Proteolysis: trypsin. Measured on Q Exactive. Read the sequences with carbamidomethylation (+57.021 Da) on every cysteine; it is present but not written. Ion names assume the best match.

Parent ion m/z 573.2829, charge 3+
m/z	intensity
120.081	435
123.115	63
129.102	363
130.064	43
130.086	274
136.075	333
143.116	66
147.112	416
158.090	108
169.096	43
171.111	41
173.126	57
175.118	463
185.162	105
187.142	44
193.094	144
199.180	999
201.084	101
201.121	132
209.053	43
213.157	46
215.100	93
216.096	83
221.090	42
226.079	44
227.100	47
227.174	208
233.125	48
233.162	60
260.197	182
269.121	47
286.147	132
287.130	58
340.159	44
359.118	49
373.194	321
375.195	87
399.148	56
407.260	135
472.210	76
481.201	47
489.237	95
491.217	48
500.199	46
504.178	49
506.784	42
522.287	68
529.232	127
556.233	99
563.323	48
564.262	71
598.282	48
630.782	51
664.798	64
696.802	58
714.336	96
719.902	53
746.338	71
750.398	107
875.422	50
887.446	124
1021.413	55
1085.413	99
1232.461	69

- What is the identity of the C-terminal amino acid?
  Lysine, symbol K.

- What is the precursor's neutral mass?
  It comes to 1716.827 Da, via (m/z − 1.00728) × 3.

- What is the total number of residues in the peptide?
  The peptide is 14 residues long.

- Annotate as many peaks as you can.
  - y1+, 147.112
- y2+, 260.197
- y3+, 407.260
- y4+, 522.287
- y6+, 750.398
- y7+, 887.446
- y11++, 696.802
- y12++, 746.338
- b2+, 227.174
- y1-H2O+, 129.102
- y1-NH3+, 130.086
- y10-NH3++, 630.782
- y12-CH4SO++, 714.336
- a2+, 199.180
- int IV-CO, 185.162
- int IV, 213.157
- int VD, 215.100
- int DEN, 359.118
- int HDID, 481.201
- imm. F, 120.081

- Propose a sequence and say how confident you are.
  {"IIVDENM[Oxidation]HDIDFLK": "99%"}

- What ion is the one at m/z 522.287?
  Ion y4+ is the peak at m/z 522.287: the last 4 residues (DFLK), charge 1+.

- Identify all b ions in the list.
  b2.

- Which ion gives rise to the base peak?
  Peak m/z 199.180 -> a2+: the first 2 residues (II), charge 1+, minus CO.